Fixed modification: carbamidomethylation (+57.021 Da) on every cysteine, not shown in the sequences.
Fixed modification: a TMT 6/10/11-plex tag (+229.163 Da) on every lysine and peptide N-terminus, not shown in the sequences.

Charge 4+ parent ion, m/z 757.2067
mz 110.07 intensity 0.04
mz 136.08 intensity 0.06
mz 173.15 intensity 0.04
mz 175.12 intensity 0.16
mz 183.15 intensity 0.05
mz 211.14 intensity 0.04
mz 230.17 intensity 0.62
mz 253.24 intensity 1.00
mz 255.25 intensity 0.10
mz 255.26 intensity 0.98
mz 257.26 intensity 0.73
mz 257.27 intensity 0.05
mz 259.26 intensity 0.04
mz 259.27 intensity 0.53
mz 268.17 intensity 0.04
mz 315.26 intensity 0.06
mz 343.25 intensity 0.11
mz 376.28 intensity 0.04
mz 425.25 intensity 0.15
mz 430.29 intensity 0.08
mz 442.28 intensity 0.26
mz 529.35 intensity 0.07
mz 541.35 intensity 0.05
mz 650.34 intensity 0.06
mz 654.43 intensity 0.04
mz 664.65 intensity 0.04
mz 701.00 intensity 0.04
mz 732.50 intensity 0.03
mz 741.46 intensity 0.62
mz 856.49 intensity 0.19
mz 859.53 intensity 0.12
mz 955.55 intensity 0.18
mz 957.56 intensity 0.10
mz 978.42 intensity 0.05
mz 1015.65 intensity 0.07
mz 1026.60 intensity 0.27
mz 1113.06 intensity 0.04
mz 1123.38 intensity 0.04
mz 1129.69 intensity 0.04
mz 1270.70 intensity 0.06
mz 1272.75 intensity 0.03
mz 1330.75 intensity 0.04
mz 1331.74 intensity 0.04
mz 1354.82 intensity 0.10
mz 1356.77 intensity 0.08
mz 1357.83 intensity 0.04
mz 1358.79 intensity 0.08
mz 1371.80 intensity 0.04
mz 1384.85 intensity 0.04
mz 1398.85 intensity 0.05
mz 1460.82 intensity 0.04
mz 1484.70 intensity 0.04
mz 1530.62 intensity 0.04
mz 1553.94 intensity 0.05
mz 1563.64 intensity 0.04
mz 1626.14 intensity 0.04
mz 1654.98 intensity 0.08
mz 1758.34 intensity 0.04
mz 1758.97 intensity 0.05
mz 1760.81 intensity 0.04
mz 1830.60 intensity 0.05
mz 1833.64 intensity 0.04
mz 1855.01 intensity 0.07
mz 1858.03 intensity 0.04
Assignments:
y1: 175.12
y4: 442.28
y5: 541.35
y6: 654.43
y7: 741.46
y8: 856.49
y9: 955.55
y10: 1026.60
y16²⁺: 957.56
b1: 343.25
b2: 430.29
b3: 529.35
b5: 1015.65
b8: 1371.80
y4-NH3: 425.25
a1: 315.26
int(PIG): 268.17
tag ion: 230.17
Plausible peptides: {"ISVKEPMQTGIKAVDSLVPIGR": 0.99}
Modified residues: only the fixed ones; Elemental formula: C127[13C]12H240N31[15N]3O37S; Precursor mass error: -0.0 ppm; Bond coverage: 14 of 21; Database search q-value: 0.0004; Precursor neutral mass: 3024.798 Da; Residues the ladder does not order: K4-E5, M7-Q8, T9-K12, P19-G21

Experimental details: Species sampled: Mytilus galloprovincialis. The sample: run type: fraction series; material: gills; mixed conditions: control, solvent control (acetone) and TDCPP 10 µg/L at 7 and 28 days; extract: high pH reversed-phase peptide fraction; fraction: fraction 8. The peptides come from proteins digested with trypsin. MS used: LTQ Orbitrap Elite.